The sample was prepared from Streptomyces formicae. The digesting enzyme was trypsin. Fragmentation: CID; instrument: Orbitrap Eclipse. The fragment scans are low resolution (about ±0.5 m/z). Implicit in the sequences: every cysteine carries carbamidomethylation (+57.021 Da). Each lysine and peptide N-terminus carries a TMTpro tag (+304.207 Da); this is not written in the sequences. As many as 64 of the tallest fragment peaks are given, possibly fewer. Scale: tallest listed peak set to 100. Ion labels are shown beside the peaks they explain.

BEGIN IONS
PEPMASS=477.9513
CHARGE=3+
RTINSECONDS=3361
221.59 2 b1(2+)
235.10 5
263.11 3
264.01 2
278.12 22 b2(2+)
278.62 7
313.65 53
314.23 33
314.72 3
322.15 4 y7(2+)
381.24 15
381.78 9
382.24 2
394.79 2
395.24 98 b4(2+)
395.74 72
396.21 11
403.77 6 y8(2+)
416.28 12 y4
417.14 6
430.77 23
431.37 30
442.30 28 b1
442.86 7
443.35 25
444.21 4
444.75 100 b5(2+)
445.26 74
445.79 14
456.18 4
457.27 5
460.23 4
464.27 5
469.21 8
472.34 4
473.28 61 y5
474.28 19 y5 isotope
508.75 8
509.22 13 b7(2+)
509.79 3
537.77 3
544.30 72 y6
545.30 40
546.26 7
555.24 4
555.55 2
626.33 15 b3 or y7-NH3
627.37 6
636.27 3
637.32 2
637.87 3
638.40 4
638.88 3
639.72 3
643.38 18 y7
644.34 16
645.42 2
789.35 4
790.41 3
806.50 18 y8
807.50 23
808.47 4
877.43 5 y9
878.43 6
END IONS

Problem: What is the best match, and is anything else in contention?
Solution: HIAYVAGGALR
Estimated probability: 0.99

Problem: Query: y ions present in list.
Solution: y4, y5, y6, y7, y8 and y9.

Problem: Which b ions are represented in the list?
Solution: b1, b2, b4, b5 and b7.

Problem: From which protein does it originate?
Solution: Putative peptidase (KY5_5229c, A0A291QFF3), residues 159 to 169.